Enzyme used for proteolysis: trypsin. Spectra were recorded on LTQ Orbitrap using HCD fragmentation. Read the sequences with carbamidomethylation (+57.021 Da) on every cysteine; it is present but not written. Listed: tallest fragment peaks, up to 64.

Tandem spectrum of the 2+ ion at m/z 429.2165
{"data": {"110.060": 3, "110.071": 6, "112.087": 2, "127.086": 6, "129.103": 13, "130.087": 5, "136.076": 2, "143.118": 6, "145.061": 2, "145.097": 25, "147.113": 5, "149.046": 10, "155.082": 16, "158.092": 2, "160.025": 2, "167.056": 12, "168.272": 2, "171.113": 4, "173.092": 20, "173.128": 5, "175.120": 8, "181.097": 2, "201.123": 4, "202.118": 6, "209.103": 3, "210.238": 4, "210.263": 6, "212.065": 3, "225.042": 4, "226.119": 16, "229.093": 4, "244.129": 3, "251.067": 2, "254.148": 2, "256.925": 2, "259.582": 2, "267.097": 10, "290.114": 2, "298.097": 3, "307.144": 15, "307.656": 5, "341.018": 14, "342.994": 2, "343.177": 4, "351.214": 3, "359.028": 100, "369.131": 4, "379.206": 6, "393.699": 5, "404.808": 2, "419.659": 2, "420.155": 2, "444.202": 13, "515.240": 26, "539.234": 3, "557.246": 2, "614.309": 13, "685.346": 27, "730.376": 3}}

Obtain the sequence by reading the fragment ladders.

A precursor at m/z 429.2165 with charge 2+ means a neutral mass of 856.418 Da.

The y ions, taken from the C-terminus, build up from water plus a proton (19.018):
y1 147.113: +128.095 = K
y2 307.144: +160.031 = C(+57.02)
y3 444.202: +137.058 = H
y4 515.240: +71.038 = A
y5 614.309: +99.069 = V
y6 685.346: +71.037 = A
From the end of the y ladder to the whole peptide (MH+): 172.08 = possibly A + T (order not shown)

We read the b series from the N-terminus, starting from a proton (1.007):
b2 173.092: +172.085 = possibly A + T (order not shown)
b3 244.129: +71.037 = A

What the steps support is [172.085]AVAHCK; they leave the rest open.

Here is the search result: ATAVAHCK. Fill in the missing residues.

172.085: AT, 172.085 by calculation
Total: 856.423 Da calculated, 856.418 Da from the precursor.

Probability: 90%
Interpreted peaks:
147.11: y1+ +K
307.14: y2+ +C
444.20: y3+ +H
515.24: y4+ +A
614.31: y5+ +V
307.66: y5++
685.35: y6+ +A
343.18: y6++
393.70: y7++ +T
173.09: b2+ +AT
244.13: b3+ +A
129.10: y1-H2O+
130.09: y1-NH3+
290.11: y2-NH3+
155.08: b2-H2O+
226.12: b3-H2O+
145.10: a2+
143.12: AV-CO internal
171.11: AV internal
209.10: AH internal
298.10: HC internal
369.13: AHC internal
379.21: AVAH internal
110.07: imm H